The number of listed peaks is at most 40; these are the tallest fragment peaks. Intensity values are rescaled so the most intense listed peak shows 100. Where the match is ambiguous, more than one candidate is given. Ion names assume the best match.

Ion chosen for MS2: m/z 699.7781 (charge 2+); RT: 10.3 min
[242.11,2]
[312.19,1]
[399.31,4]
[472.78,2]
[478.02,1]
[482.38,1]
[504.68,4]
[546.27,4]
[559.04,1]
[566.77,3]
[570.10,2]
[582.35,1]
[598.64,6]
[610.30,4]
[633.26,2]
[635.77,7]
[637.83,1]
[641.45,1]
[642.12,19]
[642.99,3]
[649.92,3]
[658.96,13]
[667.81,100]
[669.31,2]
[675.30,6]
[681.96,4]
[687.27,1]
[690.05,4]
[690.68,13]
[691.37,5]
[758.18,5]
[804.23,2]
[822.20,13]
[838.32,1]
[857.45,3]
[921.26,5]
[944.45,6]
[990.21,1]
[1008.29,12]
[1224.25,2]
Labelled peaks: y11++ at 642.12; p-H2O++ at 690.68; y6+ at 822.20; y8+ at 1008.29; y10++ at 598.64; y5+ at 675.30; y7+ at 921.26; y8++ at 504.68; y4+ at 546.27; y3+ at 399.31; b11+ at 1224.25; y11-H2O++ at 633.26
Candidate: DSGMSVM(ox)EM(ox)SHR, confident
Chemical formula: C52H87N17O22S3 | Theoretical neutral mass: 1397.5374 Da | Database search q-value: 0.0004 | Protein match: Phosphoserine aminotransferase (serC, A0A2T5IN74) | Protein positions: 31-42 | Observed mass: 1397.542 Da | Residues the ladder does not order: G3-M4, S10-H11

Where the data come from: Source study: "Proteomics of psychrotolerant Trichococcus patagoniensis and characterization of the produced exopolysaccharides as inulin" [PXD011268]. The sample is from Trichococcus patagoniensis. Sample details: strain: DSM 18806T; material: cells; treatment: growth at 30 °C; extract: French press lysate, in-gel tryptic digest; fraction: gel slice b. Digestion was done with trypsin. Note that the data were acquired on LTQ Orbitrap with CID fragmentation. Low-resolution MS/MS; allow 0.5 m/z on fragment masses.